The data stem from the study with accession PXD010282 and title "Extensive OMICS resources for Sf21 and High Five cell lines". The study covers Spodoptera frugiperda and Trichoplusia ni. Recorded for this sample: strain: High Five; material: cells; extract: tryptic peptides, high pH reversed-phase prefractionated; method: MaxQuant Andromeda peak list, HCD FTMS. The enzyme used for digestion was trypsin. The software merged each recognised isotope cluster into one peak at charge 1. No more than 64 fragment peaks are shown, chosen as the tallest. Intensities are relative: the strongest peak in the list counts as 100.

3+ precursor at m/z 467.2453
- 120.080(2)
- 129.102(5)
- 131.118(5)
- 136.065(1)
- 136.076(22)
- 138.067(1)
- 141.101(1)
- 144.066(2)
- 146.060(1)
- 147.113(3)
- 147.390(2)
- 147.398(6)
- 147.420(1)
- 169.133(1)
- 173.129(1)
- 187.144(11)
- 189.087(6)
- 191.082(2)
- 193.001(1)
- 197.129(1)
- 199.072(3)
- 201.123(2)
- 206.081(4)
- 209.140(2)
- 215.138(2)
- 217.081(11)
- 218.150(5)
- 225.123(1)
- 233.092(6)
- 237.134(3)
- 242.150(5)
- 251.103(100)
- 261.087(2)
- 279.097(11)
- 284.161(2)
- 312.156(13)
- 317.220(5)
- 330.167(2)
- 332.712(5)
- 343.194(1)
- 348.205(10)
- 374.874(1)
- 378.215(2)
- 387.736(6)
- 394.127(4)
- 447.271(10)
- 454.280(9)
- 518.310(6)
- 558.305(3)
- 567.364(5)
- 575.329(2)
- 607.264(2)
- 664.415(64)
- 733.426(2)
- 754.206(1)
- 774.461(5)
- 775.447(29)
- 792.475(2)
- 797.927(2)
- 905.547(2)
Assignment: DYDTLQPLHVAK
Match probability: 0.99
Modified residues: none | Molecular formula: C63H98N16O20 | Calculated mass: 1398.7143 Da | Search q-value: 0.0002 | Observed mass: 1398.714 Da
Ion assignments:
147.113: y1+ +K
218.150: y2+ +A
317.220: y3+ +V
454.280: y4+ +H
567.364: y5+ +L
664.415: y6+ +P
332.712: y6++
792.475: y7+ +Q
905.547: y8+ +L
279.097: b2+ +DY
394.127: b3+ +D
129.102: y1-H2O+
201.123: y2-NH3+
775.447: y7-NH3+
261.087: b2-H2O+
251.103: a2+
187.144: int(TL-CO)
189.087: int(DT-CO)
197.129: int(TL-H2O)
199.072: int(DT-H2O)
209.140: int(HV-CO)
215.138: int(TL)
217.081: int(DT)
237.134: int(HV)
242.150: int(LQ)
312.156: int(DTL-H2O)
330.167: int(DTL)
348.205: int(PLH)
447.271: int(PLHV)
518.310: int(PLHVA)
136.076: imm(Y)